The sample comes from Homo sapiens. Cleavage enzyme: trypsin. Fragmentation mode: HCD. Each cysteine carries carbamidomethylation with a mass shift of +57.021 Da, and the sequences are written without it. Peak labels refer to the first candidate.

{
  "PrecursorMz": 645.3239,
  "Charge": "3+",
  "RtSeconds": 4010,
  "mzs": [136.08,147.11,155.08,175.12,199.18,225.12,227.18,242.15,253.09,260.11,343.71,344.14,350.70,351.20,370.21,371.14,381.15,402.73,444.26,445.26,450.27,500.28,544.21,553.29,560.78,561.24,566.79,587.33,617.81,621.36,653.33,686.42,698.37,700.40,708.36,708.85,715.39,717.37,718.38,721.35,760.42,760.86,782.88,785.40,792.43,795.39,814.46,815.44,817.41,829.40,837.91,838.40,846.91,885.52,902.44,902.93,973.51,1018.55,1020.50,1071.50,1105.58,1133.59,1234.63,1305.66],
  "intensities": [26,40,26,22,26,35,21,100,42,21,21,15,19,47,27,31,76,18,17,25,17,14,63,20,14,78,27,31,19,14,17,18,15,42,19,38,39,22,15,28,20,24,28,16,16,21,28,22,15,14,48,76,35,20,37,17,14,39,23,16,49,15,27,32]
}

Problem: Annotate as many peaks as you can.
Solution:
147.11: y1
225.12: b2-NH3
242.15: b2
260.11: QM internal
351.20: y3
370.21: b3
450.27: y4
553.29: y10 2+
587.33: y5
617.81: y11 2+
653.33: y12 2+
698.37: y6-NH3
708.36: y13-H2O 2+
708.85: y13-NH3 2+
715.39: y6
717.37: y13 2+
782.88: y14 2+
814.46: y7
829.40: b7
837.91: y15-H2O 2+
838.40: y15-NH3 2+
846.91: y15 2+
1018.55: y9
1105.58: y10
1234.63: y11
1305.66: y12

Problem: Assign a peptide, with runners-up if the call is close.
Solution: LQQMQAESGFVQHVGFK
Match probability: 99%

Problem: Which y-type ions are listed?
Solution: y1, y3, y4, y5, y6, y7, y9, y10, y11, y12, y13, y14 and y15.

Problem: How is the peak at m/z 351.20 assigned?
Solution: Peak m/z 351.20 -> y3: the last 3 residues (GFK), charge 1+.

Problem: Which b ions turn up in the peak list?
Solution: b2, b3 and b7.